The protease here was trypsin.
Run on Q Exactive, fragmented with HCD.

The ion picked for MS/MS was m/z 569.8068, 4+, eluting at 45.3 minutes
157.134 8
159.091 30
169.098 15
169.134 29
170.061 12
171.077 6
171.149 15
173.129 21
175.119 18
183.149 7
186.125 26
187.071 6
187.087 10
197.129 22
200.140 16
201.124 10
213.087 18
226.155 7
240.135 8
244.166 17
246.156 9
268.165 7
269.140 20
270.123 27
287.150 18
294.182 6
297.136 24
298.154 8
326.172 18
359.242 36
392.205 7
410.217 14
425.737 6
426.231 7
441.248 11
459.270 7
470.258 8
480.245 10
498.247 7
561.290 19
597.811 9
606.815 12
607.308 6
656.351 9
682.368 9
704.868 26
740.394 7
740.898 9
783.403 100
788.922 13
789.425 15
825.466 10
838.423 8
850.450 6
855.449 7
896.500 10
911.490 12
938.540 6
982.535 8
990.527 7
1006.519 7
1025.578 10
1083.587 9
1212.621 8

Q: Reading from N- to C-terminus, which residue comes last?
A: Arginine (R).

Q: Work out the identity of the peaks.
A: y1 +R at 175.119, y2 +A at 246.156, y3 +I at 359.242, y7 at 783.403, y7^2 at 392.205, y8 +K at 911.490, y9 +A at 982.535, y10 +T at 1083.587, y11 +E at 1212.621, y11^2 at 606.815, y12^2 +V at 656.351, y13^2 +P at 704.868, y13^3 at 470.258, y14^2 +A at 740.394, y15^2 +P at 788.922, y11-H2O^2 at 597.811, b2-H2O at 297.136, b3-H2O at 410.217, b6-H2O at 682.368, b8-H2O at 850.450, b8-H2O^2 at 425.737, b8-NH3^2 at 426.231, a2 at 287.150, int PA at 169.098, int PV-CO at 169.134, int LS-CO at 173.129, int GK at 186.125, int PV at 197.129, int AK at 200.140, int LS at 201.124, int PD at 213.087, int KP at 226.155, int APV at 268.165, int PVE at 326.172, immonium W at 159.091, y14^2 13C at 740.898, y15^2 13C at 789.425

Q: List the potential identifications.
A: {"QWLSGKPAPVETAKPDPDIAR": "confident"}

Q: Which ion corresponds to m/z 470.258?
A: The identity of the m/z 470.258 peak is y13^3: the last 13 residues (PVETAKPDPDIAR), charge 3+.

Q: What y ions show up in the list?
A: y1, y2, y3, y7, y8, y9, y10, y11, y12, y13, y14 and y15.

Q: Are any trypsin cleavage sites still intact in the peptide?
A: It has none.